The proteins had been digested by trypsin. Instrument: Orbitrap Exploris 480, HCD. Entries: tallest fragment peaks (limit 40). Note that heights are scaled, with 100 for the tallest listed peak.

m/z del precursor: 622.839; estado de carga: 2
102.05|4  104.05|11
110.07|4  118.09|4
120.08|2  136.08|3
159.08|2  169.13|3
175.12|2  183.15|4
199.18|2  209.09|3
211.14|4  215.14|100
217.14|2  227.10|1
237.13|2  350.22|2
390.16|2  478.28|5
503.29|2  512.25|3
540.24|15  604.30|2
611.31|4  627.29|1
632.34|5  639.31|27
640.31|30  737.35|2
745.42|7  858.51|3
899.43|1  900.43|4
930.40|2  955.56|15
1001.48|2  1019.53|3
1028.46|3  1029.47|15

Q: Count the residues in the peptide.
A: 12 residues in total.

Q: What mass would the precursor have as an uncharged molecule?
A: First m/z − 1.00728, then × 2: 1243.663 Da.

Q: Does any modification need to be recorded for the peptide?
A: No, none to report.

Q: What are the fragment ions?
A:
175.12 y1
503.29 y5
632.34 y6
745.42 y7
858.51 y8
955.56 y9
478.28 y9^2+
159.08 b2
102.05 immonium E
104.05 immonium M

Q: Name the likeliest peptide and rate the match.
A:
1. SAMPLIETAGVR (0.99)
Probably mixed in: SSDIHVPYEPV (2+), giving y1 118.09, y2 215.14, b5 540.24, y5 604.30, b6 639.31, b8 899.43, b9 1028.46